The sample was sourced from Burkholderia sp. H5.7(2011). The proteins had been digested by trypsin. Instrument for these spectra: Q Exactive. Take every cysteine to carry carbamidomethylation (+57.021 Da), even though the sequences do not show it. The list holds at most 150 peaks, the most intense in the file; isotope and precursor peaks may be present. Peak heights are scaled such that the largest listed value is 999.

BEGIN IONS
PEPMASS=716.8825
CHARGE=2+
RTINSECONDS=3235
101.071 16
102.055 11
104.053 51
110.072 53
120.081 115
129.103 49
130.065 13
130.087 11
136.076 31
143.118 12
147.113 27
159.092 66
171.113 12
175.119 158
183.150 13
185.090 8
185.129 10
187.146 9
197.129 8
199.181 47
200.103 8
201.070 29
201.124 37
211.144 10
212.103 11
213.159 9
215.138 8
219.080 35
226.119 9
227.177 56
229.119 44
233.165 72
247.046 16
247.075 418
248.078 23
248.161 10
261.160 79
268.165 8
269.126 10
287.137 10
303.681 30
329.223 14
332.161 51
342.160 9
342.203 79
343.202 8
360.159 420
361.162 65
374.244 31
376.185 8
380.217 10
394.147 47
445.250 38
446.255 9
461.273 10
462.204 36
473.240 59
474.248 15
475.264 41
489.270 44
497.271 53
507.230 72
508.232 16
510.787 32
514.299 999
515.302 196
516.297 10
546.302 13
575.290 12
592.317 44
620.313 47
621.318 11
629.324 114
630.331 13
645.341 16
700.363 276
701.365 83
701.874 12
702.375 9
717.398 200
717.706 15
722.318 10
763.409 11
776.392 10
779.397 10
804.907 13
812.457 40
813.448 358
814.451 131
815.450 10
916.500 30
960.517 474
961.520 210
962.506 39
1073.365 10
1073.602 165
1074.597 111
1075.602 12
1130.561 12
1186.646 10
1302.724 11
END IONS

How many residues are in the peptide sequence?
A total of 12 residues.

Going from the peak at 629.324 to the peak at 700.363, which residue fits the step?
The interval measures 71.039 and matches alanine (A), residue mass 71.037.

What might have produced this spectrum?
MDILFIADPLER (0.99)

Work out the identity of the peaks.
[(102.055, "Imm-E"), (104.053, "Imm-M"), (120.081, "Imm-F"), (175.119, "y1"), (183.150, "int(PL-CO)"), (185.129, "int(IA)"), (199.181, "int(IL-CO)"), (201.124, "int(DI-CO)"), (211.144, "int(PL)"), (219.080, "a2"), (227.177, "int(IL)"), (229.119, "int(DI)"), (233.165, "int(LF-CO)"), (247.075, "b2"), (248.078, "b2 isotope"), (261.160, "int(LF)"), (287.137, "y2-NH3"), (332.161, "a3"), (342.203, "int(DIL)"), (343.202, "int(DIL) isotope"), (360.159, "b3"), (361.162, "b3 isotope"), (374.244, "int(ILF)"), (445.250, "a4"), (446.255, "a4 isotope"), (473.240, "b4"), (474.248, "b4 isotope"), (489.270, "int(DILF)"), (497.271, "y4-NH3"), (514.299, "y4"), (515.302, "y4 isotope"), (592.317, "a5"), (620.313, "b5"), (621.318, "b5 isotope"), (629.324, "y5"), (630.331, "y5 isotope"), (700.363, "y6"), (701.365, "y6 isotope"), (813.448, "y7"), (814.451, "y7 isotope"), (815.450, "y7 2nd isotope"), (960.517, "y8"), (961.520, "y8 isotope"), (1073.602, "y9"), (1074.597, "y9 isotope"), (1075.602, "y9 2nd isotope")]